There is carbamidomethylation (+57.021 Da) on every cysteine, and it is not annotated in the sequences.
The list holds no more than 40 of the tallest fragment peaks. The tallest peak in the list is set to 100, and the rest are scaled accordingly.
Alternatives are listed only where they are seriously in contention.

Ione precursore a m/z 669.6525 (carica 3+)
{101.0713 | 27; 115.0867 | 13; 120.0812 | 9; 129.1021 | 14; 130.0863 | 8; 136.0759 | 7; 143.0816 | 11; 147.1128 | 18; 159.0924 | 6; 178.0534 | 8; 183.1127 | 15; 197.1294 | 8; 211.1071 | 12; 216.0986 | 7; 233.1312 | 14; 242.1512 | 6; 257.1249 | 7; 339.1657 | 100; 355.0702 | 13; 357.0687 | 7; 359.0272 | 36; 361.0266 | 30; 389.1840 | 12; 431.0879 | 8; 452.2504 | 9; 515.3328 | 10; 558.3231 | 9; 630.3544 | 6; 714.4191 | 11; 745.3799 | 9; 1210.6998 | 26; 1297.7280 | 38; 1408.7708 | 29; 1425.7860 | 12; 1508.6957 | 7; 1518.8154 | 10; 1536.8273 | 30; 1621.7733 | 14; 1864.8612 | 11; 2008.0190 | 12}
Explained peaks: {"515.3328": "y4", "630.3544": "y5 +D", "745.3799": "y6 +D", "1508.6957": "y12", "1621.7733": "y13 +L", "1864.8612": "y15 +NE", "143.0816": "b2 +AA", "257.1249": "b3 +N", "115.0867": "a2", "136.0759": "imm(Y)"}
Proposed peptides:
1. AANELERYDEADDLLNR, probability 0.90
Mods: none
Molecular formula: C83H131N25O33
Calculated mass: 2005.9341 Da
Explained intensity: 15%

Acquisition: The enzyme used for digestion was trypsin. What were the spectra measured on? Orbitrap Fusion. Peaks come from MaxQuant's processed lists, in which most multiply charged fragments are given as 1+.